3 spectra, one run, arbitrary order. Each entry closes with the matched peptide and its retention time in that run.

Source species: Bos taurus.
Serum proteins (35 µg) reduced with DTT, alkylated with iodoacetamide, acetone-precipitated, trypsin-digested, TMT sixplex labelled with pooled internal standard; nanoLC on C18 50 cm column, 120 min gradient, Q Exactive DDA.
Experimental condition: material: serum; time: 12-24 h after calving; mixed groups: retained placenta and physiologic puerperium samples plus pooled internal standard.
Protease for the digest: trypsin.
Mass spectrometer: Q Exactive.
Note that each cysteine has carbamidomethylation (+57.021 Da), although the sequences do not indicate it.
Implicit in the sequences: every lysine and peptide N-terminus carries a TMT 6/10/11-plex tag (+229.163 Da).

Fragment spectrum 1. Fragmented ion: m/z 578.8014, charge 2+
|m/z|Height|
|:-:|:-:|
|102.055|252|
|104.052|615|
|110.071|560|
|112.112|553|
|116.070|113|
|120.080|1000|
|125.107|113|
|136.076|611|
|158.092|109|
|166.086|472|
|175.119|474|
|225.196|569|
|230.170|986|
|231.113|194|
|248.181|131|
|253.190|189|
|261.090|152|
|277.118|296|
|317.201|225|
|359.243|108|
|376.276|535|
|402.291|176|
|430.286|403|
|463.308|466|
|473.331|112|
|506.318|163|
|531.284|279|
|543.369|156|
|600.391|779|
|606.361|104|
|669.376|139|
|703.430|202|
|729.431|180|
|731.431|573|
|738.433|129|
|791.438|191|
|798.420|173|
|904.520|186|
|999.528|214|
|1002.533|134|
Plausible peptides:
#1 SIIGMMEF: very high
Interpreted peaks:
mz,ion
102.055,imm E
104.052,imm M
120.080,imm F
166.086,y1
230.170,cleaved tag
277.118,y2-H2O
317.201,b1
402.291,a2
430.286,b2
543.369,b3
600.391,b4
731.431,b5
RT (min): 110.3

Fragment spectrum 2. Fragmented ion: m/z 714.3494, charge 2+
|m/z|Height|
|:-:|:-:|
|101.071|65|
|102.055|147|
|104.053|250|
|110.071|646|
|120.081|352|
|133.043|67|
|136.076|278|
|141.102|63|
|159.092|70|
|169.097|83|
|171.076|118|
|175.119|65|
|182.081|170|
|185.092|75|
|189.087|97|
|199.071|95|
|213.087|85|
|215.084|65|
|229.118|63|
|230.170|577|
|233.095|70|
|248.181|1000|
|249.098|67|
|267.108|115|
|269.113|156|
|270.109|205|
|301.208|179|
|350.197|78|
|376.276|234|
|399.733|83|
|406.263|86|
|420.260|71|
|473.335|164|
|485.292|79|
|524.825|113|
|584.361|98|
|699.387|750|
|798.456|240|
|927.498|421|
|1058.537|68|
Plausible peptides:
#1 APSVDVEMTSY: very high
Interpreted peaks:
mz,ion
102.055,imm E
104.053,imm M
136.076,imm Y
182.081,y1
230.170,cleaved tag
269.113,y2
301.208,b1
485.292,b3
584.361,b4
699.387,b5
798.456,b6
927.498,b7
1058.537,b8
RT (min): 81.7

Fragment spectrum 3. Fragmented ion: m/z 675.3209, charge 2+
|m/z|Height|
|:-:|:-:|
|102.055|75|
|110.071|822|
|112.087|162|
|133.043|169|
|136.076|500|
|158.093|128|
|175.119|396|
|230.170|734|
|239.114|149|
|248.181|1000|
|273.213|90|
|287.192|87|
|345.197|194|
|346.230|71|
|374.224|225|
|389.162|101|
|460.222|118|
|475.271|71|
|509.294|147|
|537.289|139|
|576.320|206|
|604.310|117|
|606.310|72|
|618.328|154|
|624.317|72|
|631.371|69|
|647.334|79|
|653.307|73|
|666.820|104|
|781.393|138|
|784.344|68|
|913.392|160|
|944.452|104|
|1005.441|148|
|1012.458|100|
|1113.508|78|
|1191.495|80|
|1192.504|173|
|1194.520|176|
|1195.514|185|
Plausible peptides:
#1 DTATYYCAR: very high
Interpreted peaks:
mz,ion
112.087,imm R-NH3
133.043,imm C(cam)
136.076,imm Y
158.093,y1-NH3
175.119,y1
230.170,cleaved tag
345.197,b1
389.162,y3-NH3
618.328,b4
781.393,b5
944.452,b6
1005.441,y8
RT (min): 50.4